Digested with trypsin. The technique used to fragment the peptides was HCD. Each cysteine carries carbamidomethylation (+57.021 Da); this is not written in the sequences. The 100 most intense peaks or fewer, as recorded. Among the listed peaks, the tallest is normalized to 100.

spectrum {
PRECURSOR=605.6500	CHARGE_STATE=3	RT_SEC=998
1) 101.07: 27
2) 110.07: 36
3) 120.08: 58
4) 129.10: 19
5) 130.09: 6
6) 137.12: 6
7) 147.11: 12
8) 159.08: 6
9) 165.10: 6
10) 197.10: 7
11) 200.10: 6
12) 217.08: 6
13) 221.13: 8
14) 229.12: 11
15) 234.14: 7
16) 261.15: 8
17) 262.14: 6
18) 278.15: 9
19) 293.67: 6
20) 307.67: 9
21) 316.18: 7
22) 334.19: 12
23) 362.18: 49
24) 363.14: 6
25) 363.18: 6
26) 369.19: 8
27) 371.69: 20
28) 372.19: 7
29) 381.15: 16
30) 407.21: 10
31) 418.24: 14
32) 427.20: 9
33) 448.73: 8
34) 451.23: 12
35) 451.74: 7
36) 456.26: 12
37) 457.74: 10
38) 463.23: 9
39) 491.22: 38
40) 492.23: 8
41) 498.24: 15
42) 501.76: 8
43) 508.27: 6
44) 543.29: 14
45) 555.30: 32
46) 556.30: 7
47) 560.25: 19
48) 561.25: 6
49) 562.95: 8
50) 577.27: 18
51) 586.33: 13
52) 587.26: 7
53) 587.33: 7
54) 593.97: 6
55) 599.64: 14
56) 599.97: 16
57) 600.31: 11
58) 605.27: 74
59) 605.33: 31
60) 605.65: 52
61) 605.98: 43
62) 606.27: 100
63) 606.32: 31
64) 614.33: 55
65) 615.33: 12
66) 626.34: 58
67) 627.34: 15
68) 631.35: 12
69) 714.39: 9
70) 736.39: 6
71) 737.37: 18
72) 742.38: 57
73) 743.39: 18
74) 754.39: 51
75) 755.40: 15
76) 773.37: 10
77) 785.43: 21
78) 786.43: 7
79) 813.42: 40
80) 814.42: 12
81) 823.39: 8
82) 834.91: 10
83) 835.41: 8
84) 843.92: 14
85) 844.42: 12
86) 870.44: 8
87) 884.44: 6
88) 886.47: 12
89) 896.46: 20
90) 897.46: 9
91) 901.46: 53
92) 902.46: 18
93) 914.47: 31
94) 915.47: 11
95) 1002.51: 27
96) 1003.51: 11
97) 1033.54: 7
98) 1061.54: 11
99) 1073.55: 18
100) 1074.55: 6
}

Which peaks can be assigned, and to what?
147.11	y1
262.14	y2
418.24	y3
555.30	y4
278.15	y4^2+
626.34	y5
754.39	y6
901.46	y7
451.23	y7^2+
1002.51	y8
501.76	y8^2+
1073.55	y9
456.26	b4
543.29	b5
614.33	b6
307.67	b6^2+
742.38	b7
371.69	b7^2+
813.42	b8
407.21	b8^2+
914.47	b9
457.74	b9^2+
1061.54	b10
834.91	b15^2+
129.10	y1-H2O
130.09	y1-NH3
736.39	y6-H2O
737.37	y6-NH3
369.19	y6-NH3^2+
884.44	y7-NH3
197.10	b2-NH3
896.46	b9-H2O
448.73	b9-H2O^2+
586.33	a6
714.39	a7
785.43	a8
886.47	a9
1033.54	a10
599.64	precursor-H2O^3+
605.65	precursor^3+
159.08	int(SA)
200.10	int(AQ)
217.08	int(ES)
372.19	int(AQAT)
101.07	imm(Q)
110.07	imm(H)
120.08	imm(F)
451.74	y7^2+ 13C
556.30	y4 13C
599.97	precursor-H2O^3+ 13C
600.31	precursor-H2O^3+ 13C2
605.98	precursor^3+ 13C
615.33	b6 13C
627.34	y5 13C
743.39	b7 13C
755.40	y6 13C
786.43	a8 13C
814.42	b8 13C
835.41	b15^2+ 13C
897.46	b9-H2O 13C
902.46	y7 13C
915.47	b9 13C
1003.51	y8 13C
1074.55	y9 13C

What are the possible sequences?
GRLESAQATFQAHRDK (0.90)

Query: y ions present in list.
y1, y2, y3, y4, y5, y6, y7, y8 and y9.

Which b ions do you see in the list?
b4, b5, b6, b7, b8, b9, b10 and b15.